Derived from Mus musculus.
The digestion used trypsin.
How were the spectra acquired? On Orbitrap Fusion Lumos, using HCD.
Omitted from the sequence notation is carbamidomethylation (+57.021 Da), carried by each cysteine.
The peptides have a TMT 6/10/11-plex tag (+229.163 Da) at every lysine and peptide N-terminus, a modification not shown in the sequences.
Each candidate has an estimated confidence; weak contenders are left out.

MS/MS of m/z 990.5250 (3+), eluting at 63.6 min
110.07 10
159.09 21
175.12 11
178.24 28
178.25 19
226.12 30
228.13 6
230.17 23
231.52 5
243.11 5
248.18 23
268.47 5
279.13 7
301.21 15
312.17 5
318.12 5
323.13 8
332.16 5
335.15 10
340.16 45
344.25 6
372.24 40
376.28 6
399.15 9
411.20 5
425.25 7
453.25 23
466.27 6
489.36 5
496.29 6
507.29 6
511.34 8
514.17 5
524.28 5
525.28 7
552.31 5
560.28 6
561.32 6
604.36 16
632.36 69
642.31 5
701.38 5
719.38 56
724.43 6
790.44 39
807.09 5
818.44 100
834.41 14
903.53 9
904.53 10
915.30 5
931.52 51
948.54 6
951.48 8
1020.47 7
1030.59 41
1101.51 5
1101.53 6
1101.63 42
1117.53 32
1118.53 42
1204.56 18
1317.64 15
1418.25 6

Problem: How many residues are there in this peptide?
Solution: The peptide has 25 residues.

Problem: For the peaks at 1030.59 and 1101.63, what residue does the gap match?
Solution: The peaks are 71.04 apart, matching alanine (A) with residue mass 71.04.

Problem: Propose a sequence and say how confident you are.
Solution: AAPYWIVAPQNLVLSPGEN[Deamidated]GTLICR
Est. probability: 0.99

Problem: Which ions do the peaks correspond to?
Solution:
818.44	b5
632.36	b4
719.38	y6
931.52	b6
340.16	internal PQN
1118.53	y10 M+1
1101.63	b8
1030.59	b7
372.24	b2
790.44	a5
1117.53	y10
226.12	internal PQ
230.17	tag ion
453.25	internal PQNL
159.09	immonium W
1204.56	y11
604.36	a4
1317.64	y12
301.21	b1
834.41	y7
175.12	y1
904.53	a6 M+1
335.15	y2
399.15	internal PGEN[Deamidated]
903.53	a6
1020.47	y9
228.13	internal NL
560.28	internal PYWI
561.32	y4
344.25	a2
552.31	internal PQNLV
411.20	internal APQN
701.38	y6-H2O
318.12	y2-NH3
332.16	internal APY
243.11	internal QN

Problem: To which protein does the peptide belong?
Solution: Neuronal cell adhesion molecule (Nrcam, Q810U4), residues 353 to 377.

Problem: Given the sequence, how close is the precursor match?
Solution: Calculated m/z: 990.5301; error: -5.1 ppm.